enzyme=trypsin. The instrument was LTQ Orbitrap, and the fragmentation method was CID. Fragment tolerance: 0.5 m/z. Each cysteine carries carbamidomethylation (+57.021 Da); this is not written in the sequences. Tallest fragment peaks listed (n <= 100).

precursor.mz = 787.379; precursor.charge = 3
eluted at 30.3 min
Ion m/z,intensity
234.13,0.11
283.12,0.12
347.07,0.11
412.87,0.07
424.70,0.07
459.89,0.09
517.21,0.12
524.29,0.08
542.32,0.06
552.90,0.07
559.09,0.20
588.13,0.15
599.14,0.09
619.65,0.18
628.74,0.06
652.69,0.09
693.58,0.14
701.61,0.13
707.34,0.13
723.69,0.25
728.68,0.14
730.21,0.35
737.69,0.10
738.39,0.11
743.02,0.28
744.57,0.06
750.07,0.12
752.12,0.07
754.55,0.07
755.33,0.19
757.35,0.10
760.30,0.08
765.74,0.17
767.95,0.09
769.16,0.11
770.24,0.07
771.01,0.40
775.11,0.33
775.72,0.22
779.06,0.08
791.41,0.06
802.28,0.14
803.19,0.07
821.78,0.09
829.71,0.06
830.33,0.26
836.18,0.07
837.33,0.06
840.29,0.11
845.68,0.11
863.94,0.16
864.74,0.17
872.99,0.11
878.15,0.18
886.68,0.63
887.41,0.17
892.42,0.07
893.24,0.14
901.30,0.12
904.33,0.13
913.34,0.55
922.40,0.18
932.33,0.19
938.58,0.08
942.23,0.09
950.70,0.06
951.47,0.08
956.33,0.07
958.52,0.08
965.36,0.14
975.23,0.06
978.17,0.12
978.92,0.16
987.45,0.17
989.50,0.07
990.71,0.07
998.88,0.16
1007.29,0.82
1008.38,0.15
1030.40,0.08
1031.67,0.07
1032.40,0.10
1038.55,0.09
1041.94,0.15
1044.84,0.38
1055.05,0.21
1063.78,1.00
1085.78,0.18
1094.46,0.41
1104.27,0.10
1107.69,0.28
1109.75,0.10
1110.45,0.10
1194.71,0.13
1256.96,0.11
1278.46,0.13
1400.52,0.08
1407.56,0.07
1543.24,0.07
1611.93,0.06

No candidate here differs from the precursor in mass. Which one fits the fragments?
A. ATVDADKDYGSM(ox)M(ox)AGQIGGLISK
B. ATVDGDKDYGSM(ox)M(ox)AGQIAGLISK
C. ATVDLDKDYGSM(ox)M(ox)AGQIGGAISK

(B)
The matched b and y ions number 19 for A, 29 for B and 16 for C.

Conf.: 99%
Peak annotations:
1063.78	b21^2
1007.29	b20^2
886.68	y9
913.34	b18-H2O^2
1094.46	y21^2
771.01	y15-H2O^2
1044.84	y20^2
730.21	y21^3
1107.69	b22^2
830.33	b16^2
1055.05	b21-H2O^2
559.09	b6
922.40	b18^2
987.45	y19^2
588.13	y6
965.36	b9
802.28	b8
701.61	y7
901.30	y17^2
517.21	y5
234.13	y2
347.07	y3
757.35	b15-H2O^2
737.69	b14^2
892.42	y17-H2O^2
803.19	b8 13C
552.90	y11^2
829.71	y8
628.74	b12^2